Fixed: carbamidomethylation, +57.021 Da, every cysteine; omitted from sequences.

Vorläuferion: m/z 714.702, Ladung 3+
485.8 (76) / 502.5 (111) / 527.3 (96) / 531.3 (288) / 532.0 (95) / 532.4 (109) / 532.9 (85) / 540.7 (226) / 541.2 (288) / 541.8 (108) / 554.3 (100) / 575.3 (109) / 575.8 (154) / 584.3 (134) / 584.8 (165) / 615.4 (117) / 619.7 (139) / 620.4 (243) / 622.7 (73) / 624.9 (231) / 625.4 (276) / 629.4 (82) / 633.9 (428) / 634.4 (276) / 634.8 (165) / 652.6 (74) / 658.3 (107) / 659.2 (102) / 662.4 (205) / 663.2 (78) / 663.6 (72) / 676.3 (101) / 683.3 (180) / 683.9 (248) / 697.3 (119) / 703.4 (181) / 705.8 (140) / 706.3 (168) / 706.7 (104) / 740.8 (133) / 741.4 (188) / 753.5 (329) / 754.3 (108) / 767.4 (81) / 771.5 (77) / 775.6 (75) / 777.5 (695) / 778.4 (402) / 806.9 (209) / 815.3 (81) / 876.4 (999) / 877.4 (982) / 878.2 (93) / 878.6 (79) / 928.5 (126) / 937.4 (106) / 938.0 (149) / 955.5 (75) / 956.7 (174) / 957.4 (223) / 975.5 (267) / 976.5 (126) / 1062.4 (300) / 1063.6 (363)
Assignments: 531.3 y5 | 662.4 y6 | 777.5 y7 | 876.4 y8 | 975.5 y9 | 554.3 b5 | 540.7 b9(2+) | 584.3 b10(2+) | 633.9 b11(2+) | 683.3 b12(2+) | 740.8 b13(2+) | 532.0 y10(2+) or b9-H2O(2+) | 663.2 y6 M+1 | 778.4 y7 M+1 | 976.5 y9 M+1
What it could be:
  LGVQRPDWQSVVDMPSLSK (prob. 90%)
Formula: C94H152N26O29S | Calculated mass: 2141.0939 Da | Matched intensity: 35% | Protein's organism: Prymnesium parvum

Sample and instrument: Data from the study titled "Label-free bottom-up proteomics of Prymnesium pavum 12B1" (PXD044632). Sample organism: Prymnesium parvum. The sample: strain: 12B1; material: lyophilized cell pellet; extract: tryptic peptides (urea/SDS lysate). Protein cleavage by trypsin. Instrument and fragmentation method: Orbitrap Fusion, CID. Fragments were measured at unit resolution, so match them within 0.5 m/z.